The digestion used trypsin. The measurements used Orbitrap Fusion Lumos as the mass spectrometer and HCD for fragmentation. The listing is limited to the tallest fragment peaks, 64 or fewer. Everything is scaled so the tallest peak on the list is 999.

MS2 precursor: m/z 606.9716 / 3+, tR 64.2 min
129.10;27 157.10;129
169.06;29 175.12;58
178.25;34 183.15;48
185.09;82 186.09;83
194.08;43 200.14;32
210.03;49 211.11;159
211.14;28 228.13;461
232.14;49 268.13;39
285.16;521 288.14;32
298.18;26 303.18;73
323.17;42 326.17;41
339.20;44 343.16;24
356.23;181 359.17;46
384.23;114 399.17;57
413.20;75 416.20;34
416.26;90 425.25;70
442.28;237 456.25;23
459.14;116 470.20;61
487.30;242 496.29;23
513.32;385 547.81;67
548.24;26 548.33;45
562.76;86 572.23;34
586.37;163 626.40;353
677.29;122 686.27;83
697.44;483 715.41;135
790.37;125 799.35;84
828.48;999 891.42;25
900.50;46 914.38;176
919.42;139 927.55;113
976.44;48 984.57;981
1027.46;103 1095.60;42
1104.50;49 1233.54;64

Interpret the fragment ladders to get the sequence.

Precursor at m/z 606.9716 and 3+, hence neutral mass 1817.893 Da.

y series, C-terminal end first, starting from the mass of water plus a proton (19.018):
y1 175.12: +156.10 = R
y2 232.14: +57.02 = G
y3 303.18: +71.04 = A
y4 416.26: +113.08 = L/I
y5 487.30: +71.04 = A
y6 586.37: +99.07 = V
y7 715.41: +129.04 = E
y9 900.50: +185.09 = possibly A + N, or G + Q
Taking the last y ion from MH+ leaves 918.40 = residues left unassigned

The b series is read from the N-terminus and starts from a proton (1.007):
b(n) 548.24: +547.23 = residues left unassigned
b(n) 677.29: +129.05 = E
b(n) 790.37: +113.08 = L/I
b(n) 919.42: +129.05 = E
b(n) 976.44: +57.02 = G
b(n) 1104.50: +128.06 = Q
b(n) 1233.54: +129.04 = E

From these steps alone: <gap 547.23>ELEGQEVALAGR. Leu and Ile weigh the same, so both are written L.

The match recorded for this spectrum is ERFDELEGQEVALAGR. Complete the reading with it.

- ERFD: calculated 547.239, observed 547.23
Its calculated mass is 1817.891 Da, and the precursor gives 1817.893.

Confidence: 99%
Peak labels: y5 487.30, y6 586.37, b7 919.42, y7 715.41, b6 790.37, b5 677.29, y4 416.26, y3 303.18, b10 1233.54, y1 175.12, b9 1104.50, y2 232.14, b8 976.44, y9 900.50, b3-NH3 416.20, b4 548.24, a7 891.42
Likely interfering peptide: VQGVMAIAPLGR (2+), giving b2 228.13, b3 285.16, b4 384.23, y4 442.28, y5 513.32, y6 626.40, y7 697.44, y8 828.48, y9 927.55, y10 984.57